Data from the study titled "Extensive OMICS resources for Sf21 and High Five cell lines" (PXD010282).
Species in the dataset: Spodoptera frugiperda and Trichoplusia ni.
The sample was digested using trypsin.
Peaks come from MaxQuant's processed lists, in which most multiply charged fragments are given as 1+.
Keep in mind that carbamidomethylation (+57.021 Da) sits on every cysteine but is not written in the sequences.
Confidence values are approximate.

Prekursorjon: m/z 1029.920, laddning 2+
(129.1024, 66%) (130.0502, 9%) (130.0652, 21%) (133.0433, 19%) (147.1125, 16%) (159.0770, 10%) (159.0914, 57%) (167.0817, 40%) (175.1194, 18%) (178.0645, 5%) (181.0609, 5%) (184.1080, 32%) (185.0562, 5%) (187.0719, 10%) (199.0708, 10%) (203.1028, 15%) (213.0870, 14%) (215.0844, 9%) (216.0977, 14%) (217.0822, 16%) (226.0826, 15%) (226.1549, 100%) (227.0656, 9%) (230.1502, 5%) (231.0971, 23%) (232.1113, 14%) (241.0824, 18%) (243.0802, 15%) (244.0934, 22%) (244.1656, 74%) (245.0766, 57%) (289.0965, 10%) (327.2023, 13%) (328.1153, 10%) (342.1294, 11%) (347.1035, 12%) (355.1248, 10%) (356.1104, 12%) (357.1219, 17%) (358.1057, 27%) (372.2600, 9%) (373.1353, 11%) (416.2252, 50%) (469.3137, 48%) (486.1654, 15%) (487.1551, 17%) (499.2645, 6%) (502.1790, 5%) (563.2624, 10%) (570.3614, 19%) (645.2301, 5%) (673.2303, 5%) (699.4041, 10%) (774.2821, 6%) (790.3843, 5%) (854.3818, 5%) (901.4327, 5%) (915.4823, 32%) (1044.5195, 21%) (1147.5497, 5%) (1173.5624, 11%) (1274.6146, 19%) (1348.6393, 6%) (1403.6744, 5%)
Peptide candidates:
1) DACQGDSGGPLM(+15.99)YQM(+15.99)PSGR (90%)
Monoisotopic mass: 2057.8241 Da; Matched intensity: 13%
Fragment ions:
133.0433  imm(C(cam))
159.0770  a(2)
175.1194  y(1)
187.0719  b(2)
347.1035  b(3)
416.2252  y(4)
499.2645  y(5)-CH4SO
563.2624  y(5)
790.3843  y(7)-CH4SO
854.3818  y(7)
1348.6393  y(13)-CH4SO